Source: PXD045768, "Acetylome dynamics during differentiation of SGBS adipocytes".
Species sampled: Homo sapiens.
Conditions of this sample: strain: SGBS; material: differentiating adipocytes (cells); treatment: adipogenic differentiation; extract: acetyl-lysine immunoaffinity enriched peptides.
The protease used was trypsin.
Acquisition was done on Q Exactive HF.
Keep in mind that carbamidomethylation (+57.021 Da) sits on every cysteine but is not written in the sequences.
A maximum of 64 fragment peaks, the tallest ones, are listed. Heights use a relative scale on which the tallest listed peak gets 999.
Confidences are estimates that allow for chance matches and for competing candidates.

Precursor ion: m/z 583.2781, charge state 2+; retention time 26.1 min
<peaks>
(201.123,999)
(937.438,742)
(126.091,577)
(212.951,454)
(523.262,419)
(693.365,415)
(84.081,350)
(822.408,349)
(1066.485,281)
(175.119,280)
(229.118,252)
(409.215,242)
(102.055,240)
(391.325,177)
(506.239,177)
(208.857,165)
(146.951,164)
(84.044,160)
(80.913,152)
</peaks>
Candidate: VEDEK(ac)NSFR 99%
Mods: acetylation on K5
Formula: C49H76N14O19
Precursor mass error: +0.5 ppm
Intensity explained: 78%
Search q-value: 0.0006
Measured neutral mass: 1164.542 Da
Specificity: one end was not made by the enzyme
Identified fragments: y1 at 175.12; y3 at 409.22; y4 at 523.26; y5 at 693.37; y6 at 822.41; y7 at 937.44; y8 at 1066.49; b2 at 229.12; y4-NH3 at 506.24; a2 at 201.12; immonium E-H2O at 84.04; immonium E at 102.06; immonium K(ac)-NH3 at 126.09